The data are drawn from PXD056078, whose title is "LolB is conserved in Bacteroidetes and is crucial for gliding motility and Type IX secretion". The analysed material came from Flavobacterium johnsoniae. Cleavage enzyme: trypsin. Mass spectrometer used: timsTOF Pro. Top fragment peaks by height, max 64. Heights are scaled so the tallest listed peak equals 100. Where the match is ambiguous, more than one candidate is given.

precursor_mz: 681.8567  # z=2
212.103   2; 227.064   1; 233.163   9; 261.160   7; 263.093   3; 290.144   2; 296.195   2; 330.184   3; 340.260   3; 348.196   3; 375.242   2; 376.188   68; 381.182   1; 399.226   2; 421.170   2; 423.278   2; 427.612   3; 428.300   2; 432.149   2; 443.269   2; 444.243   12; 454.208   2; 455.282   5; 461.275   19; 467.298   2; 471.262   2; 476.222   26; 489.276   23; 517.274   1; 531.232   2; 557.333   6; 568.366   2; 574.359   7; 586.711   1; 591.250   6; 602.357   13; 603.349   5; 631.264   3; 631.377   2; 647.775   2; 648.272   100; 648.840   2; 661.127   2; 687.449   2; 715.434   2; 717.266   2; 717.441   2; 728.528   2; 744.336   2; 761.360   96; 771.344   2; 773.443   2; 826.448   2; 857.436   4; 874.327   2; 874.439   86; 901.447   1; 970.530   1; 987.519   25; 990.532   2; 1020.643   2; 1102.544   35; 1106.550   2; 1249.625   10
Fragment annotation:
- y2, 290.14
- y3, 476.22
- y4, 591.25
- y5, 648.27
- y6, 761.36
- y6²⁺, 381.18
- y7, 874.44
- y8, 987.52
- y9, 1102.54
- y10, 1249.63
- b2, 261.16
- b3, 376.19
- b4, 489.28
- b5, 602.36
- b6, 715.43
- y6-NH3, 744.34
- b4-H2O, 471.26
- a2, 233.16
- a3, 348.20
- a4, 461.28
- a5, 574.36
- int(ILI), 340.26
- int(LIGD), 399.23
- int(DILI), 455.28
Shortlist:
- LFDILIGDWDR (confident, 99%)
PTMs: none; Calculated mass: 1361.6980 Da; Precursor error: +0.7 ppm; Matched intensity: 85%; Cleavages seen: 9 of 10; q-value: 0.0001; Species: Flavobacterium johnsoniae